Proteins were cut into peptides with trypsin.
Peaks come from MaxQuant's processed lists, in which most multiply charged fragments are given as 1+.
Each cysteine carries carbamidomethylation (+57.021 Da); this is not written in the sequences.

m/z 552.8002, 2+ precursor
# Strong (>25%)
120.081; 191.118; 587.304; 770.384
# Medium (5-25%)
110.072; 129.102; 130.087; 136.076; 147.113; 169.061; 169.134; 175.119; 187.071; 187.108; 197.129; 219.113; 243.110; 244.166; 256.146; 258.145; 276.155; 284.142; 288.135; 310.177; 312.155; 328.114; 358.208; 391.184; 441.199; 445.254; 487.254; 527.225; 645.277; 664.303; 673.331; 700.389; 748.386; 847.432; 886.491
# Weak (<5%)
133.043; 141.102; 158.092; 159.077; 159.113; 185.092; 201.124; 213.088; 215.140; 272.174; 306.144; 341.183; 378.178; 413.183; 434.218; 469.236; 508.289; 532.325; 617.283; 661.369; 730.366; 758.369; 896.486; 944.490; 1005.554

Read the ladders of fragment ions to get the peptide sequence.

The 2+ precursor ion, m/z 552.8002, has neutral mass 1103.586 Da.

y ladder (C-terminus first), start = water + proton (19.018):
y1 147.113: +128.095 = K
y2 276.155: +129.042 = E
y3 391.184: +115.029 = D
y5 587.304: +196.120 = a gap consistent with P + V
y6 700.389: +113.085 = L/I
y8 886.491: +186.102 = a gap consistent with S + V
From the final y ion to the whole peptide (MH+): 218.10 = a gap consistent with A + F

b fragments, read from the N-terminus, starting with one proton (1.007):
b2 219.113: +218.106 = a gap consistent with A + F
b3 306.144: +87.031 = S

Given the precursor mass, the b ion at 306.144 and the y ion at 700.389 break bonds that are 99.07 apart: V

Combined: {218.106}SVL{196.120}DEK. These steps give only the mass of each gap. Any L could be I.

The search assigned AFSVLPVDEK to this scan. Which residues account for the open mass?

The gap of 218.106 is AF, calculated 218.106.
The gap of 196.120 is PV, calculated 196.121.
The whole peptide comes to 1103.586 Da, against 1103.586 measured.

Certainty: confident, 99%
Identified fragments:
* 147.113 = y1
* 276.155 = y2
* 391.184 = y3
* 587.304 = y5
* 700.389 = y6
* 886.491 = y8
* 219.113 = b2
* 306.144 = b3
* 129.102 = y1-H2O
* 130.087 = y1-NH3
* 258.145 = y2-H2O
* 288.135 = b3-H2O
* 191.118 = a2
* 159.113 = internal-SV-CO
* 169.134 = internal-PV-CO
* 187.108 = internal-SV
* 197.129 = internal-PV
* 312.155 = internal-PVD
* 441.199 = internal-PVDE
* 120.081 = immonium F